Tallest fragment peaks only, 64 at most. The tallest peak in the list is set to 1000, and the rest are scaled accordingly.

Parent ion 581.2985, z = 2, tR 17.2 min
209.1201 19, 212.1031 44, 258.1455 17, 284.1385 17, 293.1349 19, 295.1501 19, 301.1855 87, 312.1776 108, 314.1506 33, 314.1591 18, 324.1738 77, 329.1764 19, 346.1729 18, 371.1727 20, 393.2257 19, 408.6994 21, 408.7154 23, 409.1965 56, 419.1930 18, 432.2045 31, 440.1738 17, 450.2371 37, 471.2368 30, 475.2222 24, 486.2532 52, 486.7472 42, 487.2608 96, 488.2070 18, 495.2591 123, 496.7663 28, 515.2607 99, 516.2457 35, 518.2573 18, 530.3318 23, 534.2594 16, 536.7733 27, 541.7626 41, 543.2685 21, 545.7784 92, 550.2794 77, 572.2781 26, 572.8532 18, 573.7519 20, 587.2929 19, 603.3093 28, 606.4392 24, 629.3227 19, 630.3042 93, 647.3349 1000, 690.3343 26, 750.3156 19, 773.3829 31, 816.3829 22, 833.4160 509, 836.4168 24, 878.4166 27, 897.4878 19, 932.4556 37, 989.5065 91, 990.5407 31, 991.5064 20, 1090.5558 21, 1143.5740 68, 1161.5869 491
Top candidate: ATGVWPTHHR (prob. 0.99)
Monoisotopic mass: 1160.5839 Da | Mass error: -1.3 ppm | Protein: Succinate--CoA ligase [ADP-forming] subunit beta (sucC, B8GYZ1) | Location: 162-171 | Species: Caulobacter vibrioides | Measured neutral mass: 1160.582 Da | Termini: one end was not made by the enzyme | Residues the ladder does not order: G3-V4, T7-H8, H9-R10
Fragment ions: 312.1776 y2; 550.2794 y4; 647.3349 y5; 324.1738 y5++; 833.4160 y6; 989.5065 y8; 495.2591 y8++; 1090.5558 y9; 545.7784 y9++; 329.1764 b4; 515.2607 b5; 295.1501 y2-NH3; 432.2045 y3-NH3; 629.3227 y5-H2O; 630.3042 y5-NH3; 816.3829 y6-NH3; 408.6994 y6-NH3++; 486.2532 y8-H2O++; 486.7472 y8-NH3++; 536.7733 y9-H2O++; 212.1031 b3-H2O; 301.1855 a4; 1161.5869 parent; 258.1455 internal-TGV; 284.1385 internal-WP

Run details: Sample: Caulobacter vibrioides NA1000. Conditions of this sample: strain: NA1000; material: whole cells. The digesting enzyme was trypsin. Acquisition instrument: timsTOF Pro.